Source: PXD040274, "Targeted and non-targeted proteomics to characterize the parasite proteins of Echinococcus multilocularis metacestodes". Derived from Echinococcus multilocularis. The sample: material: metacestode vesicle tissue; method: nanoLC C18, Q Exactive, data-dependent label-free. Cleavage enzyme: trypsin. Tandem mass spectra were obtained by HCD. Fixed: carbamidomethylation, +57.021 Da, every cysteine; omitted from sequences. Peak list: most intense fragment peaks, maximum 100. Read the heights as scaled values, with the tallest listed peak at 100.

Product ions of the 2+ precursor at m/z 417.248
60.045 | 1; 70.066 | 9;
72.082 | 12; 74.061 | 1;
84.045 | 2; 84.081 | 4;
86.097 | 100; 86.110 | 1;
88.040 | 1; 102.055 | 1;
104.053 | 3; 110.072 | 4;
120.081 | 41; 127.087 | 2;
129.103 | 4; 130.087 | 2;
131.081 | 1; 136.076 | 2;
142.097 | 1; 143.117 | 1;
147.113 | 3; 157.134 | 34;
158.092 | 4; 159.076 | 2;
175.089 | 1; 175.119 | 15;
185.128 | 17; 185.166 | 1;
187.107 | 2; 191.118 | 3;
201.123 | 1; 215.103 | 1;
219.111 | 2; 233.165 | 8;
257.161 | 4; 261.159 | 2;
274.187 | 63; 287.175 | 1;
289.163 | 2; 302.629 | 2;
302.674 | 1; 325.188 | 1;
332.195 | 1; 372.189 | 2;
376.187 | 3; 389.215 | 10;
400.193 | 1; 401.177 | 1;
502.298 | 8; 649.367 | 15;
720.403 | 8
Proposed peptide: LAFLDVR
Conf.: 0.99
Elemental formula: C39H64N10O10
Calculated monoisotopic mass: 832.4807 Da
Explained intensity: 86%
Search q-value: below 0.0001
From protein: Glycerol-3-phosphate dehydrogenase (EmuJ_000964600, A0A068YAX8)
Observed mass: 832.481 Da
Peak annotations: immonium V = 72.082, immonium L/I = 86.097, immonium D = 88.040, immonium F = 120.081, a2 = 157.134, y1-NH3 = 158.092, y1 = 175.119, b2 = 185.128, DV-CO internal = 187.107, AF-CO internal = 191.118, DV internal = 215.103, AF internal = 219.111, FL-CO internal = 233.165, y2-NH3 = 257.161, FL internal = 261.159, y2 = 274.187, y5(2+) = 325.188, b3 = 332.195, y3-NH3 = 372.189, FLD internal = 376.187, y3 = 389.215, y4 = 502.298, y5 = 649.367, y6 = 720.403